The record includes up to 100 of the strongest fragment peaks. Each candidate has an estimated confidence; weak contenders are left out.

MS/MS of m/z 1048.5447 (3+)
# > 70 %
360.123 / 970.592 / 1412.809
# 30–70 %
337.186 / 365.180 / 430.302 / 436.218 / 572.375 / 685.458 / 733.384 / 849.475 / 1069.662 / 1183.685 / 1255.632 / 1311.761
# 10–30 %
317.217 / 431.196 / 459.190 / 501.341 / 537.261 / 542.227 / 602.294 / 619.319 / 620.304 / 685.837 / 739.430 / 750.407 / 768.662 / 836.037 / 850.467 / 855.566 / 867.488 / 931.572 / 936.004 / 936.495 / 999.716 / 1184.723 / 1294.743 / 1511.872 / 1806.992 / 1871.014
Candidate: QPGVATTLVGM[+15.9949]TTPDM[+15.9949]VTQNVDAVLAALGIK, 0.90
Formula: C135H231N35O46S2
Error: -4.2 ppm
Share of listed intensity explained: 79%
Backbone bonds with an ion: 14 of 30
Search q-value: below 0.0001
Protein's organism: Chlamydomonas reinhardtii
Measured neutral mass: 3142.612 Da
Fragment matches: y3 at 317.217, PDM[+15.9949] internal at 360.123, b4-17 at 365.180, y4 at 430.302, b5-17 at 436.218, PDM[+15.9949]V internal at 459.190, y5 at 501.341, b6-17 at 537.261, y6 at 572.375, y7 at 685.458, b8-18 at 750.407, b9-18 at 849.475, b9-17 at 850.467, y9 at 855.566, b9 at 867.488, y18^2 at 936.004, y10 at 970.592, y11 at 1069.662, y12 at 1183.685, b13-18 at 1255.632, y13-17 at 1294.743, y13 at 1311.761, y14 at 1412.809, y15 at 1511.872, y18-64 at 1806.992, y18 at 1871.014

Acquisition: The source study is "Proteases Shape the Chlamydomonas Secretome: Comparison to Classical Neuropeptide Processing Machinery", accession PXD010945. This sample is of Chlamydomonas reinhardtii origin. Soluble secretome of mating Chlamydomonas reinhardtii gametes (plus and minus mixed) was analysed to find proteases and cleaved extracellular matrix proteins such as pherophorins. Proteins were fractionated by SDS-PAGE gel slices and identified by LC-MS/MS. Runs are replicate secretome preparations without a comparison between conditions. Sample conditions: material: soluble secretome of mating gametes; extract: SDS-PAGE gel slice, tryptic digest. Peptides were generated by digestion with trypsin. MS used: Orbitrap Fusion.